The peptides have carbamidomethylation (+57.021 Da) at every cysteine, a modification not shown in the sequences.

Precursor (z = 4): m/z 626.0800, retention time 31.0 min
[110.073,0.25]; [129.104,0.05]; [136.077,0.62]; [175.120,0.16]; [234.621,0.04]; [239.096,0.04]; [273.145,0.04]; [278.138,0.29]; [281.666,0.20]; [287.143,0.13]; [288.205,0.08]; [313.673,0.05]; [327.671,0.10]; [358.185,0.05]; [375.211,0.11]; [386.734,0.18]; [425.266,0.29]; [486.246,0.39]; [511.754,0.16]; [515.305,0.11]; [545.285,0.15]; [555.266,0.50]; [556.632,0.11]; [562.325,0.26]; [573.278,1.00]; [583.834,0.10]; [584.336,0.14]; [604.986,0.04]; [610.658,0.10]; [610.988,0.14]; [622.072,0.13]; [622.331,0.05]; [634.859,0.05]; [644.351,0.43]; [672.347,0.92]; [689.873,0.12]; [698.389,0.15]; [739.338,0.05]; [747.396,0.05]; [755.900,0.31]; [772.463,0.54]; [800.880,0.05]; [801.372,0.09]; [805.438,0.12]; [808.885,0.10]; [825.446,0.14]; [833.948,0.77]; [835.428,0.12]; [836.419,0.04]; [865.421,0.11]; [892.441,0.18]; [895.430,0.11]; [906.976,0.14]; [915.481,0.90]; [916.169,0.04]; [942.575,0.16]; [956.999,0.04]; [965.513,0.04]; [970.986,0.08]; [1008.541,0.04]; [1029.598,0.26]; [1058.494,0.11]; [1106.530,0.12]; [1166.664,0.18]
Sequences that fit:
1. RGGSQSVYGVDQTHSGLPLHHIR	99%
PTMs: none
Chemical formula: C107H169N37O33
Calculated mass: 2500.2684 Da
Error: +9.0 ppm
Organism: Homo sapiens
Observed mass: 2500.291 Da
Order not shown by the fragments: R1-S4, Q12-T13, P18-L19
Ions assigned: y(1) 175.12; y(2) 288.21; y(3) 425.27; y(4) 562.33; y(4)²⁺ 281.67; y(6) 772.46; y(6)²⁺ 386.73; y(8) 942.58; y(9) 1029.60; y(9)²⁺ 515.31; y(10) 1166.66; y(10)²⁺ 583.83; y(12)²⁺ 698.39; y(13)²⁺ 755.90; y(14)²⁺ 805.44; y(15)²⁺ 833.95; y(16)²⁺ 915.48; y(16)³⁺ 610.66; y(18)²⁺ 1008.54; b(4) 358.19; b(5) 486.25; b(6) 573.28; b(6)²⁺ 287.14; b(7) 672.35; b(9) 892.44; b(11) 1106.53; b(16)²⁺ 808.89; b(17)²⁺ 865.42; y(12)-NH3²⁺ 689.87; y(13)-NH3²⁺ 747.40; y(16)-NH3²⁺ 906.98; b(5)-H2O²⁺ 234.62; b(6)-H2O 555.27; b(6)-H2O²⁺ 278.14; b(7)-H2O²⁺ 327.67; a(6) 545.29; a(7) 644.35; immonium H 110.07; immonium Y 136.08; y(10)²⁺ 13C 584.34; y(16)³⁺ 13C 610.99

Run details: Organism: Homo sapiens. Fragmentation = HCD.